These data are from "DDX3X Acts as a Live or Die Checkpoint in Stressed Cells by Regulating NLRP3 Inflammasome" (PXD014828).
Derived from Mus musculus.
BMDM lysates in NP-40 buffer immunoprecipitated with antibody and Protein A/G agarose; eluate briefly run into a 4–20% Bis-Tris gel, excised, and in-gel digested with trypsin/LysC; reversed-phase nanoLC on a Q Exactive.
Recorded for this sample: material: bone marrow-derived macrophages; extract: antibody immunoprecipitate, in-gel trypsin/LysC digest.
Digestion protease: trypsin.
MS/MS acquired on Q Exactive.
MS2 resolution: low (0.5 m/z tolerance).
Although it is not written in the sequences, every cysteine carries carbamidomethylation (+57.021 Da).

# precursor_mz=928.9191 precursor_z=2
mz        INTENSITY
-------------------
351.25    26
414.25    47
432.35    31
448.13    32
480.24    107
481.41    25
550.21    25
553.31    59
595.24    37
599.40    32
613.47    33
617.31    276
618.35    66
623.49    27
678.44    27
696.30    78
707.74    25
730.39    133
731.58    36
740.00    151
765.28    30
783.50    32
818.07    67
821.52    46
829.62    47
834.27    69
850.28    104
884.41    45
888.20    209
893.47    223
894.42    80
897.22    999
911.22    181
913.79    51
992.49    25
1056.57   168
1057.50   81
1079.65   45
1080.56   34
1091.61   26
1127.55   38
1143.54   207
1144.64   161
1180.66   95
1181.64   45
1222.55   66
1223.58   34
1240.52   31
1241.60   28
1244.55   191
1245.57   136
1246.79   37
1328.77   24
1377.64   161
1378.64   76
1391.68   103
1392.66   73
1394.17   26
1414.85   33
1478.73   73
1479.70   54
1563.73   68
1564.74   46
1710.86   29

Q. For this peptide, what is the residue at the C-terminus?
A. Lysine, symbol K.

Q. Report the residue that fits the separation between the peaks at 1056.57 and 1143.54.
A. A residue mass of 87.03, that of serine (S), matches the observed gap of 86.97.

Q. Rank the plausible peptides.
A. ASGYTFSSYWM(+15.99)NWIK
Conf.: strong
Also possible: none in contention

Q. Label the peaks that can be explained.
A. a4 (351.25); b5 (480.24); b5 M+1 (481.41); a6 (599.40); b7-H2O (696.30); y11^2 (740.00); b8-H2O (783.50); y12^2 (821.52); y13^2 (850.28); y6 (893.47); y6 M+1 (894.42); y7 (1056.57); y7 M+1 (1057.50); y8 (1143.54); y8 M+1 (1144.64); y10 (1377.64); y10 M+1 (1378.64); y11 (1478.73); y11 M+1 (1479.70); b14 (1710.86)

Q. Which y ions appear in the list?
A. y6, y7, y8, y10, y11, y12 and y13.

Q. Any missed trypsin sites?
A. None were missed.

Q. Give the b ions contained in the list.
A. b5 and b14.